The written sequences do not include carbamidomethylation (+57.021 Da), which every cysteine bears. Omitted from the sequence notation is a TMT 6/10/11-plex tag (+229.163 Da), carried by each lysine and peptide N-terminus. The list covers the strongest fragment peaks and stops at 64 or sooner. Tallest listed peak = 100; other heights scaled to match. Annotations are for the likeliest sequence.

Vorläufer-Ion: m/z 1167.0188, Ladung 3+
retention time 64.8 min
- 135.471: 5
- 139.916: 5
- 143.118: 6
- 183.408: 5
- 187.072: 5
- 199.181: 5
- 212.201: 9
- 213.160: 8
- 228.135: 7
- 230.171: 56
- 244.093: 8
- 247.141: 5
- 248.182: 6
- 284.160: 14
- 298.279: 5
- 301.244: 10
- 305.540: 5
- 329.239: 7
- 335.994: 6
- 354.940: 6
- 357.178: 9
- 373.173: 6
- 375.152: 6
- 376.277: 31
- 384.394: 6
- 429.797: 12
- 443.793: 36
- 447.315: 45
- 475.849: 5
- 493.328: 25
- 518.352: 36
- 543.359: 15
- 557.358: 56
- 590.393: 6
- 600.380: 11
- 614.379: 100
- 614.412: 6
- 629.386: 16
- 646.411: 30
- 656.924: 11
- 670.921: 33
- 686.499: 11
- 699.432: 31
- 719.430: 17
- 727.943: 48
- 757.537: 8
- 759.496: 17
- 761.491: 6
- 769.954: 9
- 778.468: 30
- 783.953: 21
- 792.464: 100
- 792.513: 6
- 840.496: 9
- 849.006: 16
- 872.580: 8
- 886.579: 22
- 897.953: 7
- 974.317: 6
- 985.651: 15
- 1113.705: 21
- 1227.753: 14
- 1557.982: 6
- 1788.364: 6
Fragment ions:
376.277  y1 +K
447.315  y2 +A
518.352  y3 +A
646.411  y4 +Q
759.496  y5 +I
872.580  y6 +L
329.239  b1 +V
686.499  b2 +K
757.537  b3 +A
886.579  b4 +E
443.793  b4^2
985.651  b5 +V
493.328  b5^2
1113.705  b6 +Q
557.358  b6^2
1227.753  b7 +N
614.379  b7^2
670.921  b8^2 +L
699.432  b9^2 +G
727.943  b10^2 +G
792.464  b11^2 +E
849.006  b12^2 +L
629.386  y4-NH3
719.430  b10-NH3^2
783.953  b11-NH3^2
840.496  b12-NH3^2
301.244  a1
187.072  int. GE
213.160  int. IV
228.135  int. VQ
244.093  int. GGE
357.178  int. EVQ
373.173  int. SGLD
375.152  int. DSAT
230.171  whole tag
Proposed peptide: VKAEVQNLGGELIVSGLDSATSLIQAAK 99%
Calculated monoisotopic mass: 3498.0277 Da; Error: +2.0 ppm; Explained intensity: 79%; Bonds covered: 18 of 27; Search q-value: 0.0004; Protein match: Catenin alpha-2 (Ctnna2, A0ABK0LEF9); Taxon: Rattus norvegicus; Precursor neutral mass: 3498.035 Da; Residues the ladder does not order: I13-S22

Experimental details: Source organism: Rattus norvegicus. Recorded for this sample: material: whole brain. Proteins were digested with trypsin. Instrument: Orbitrap Fusion, HCD.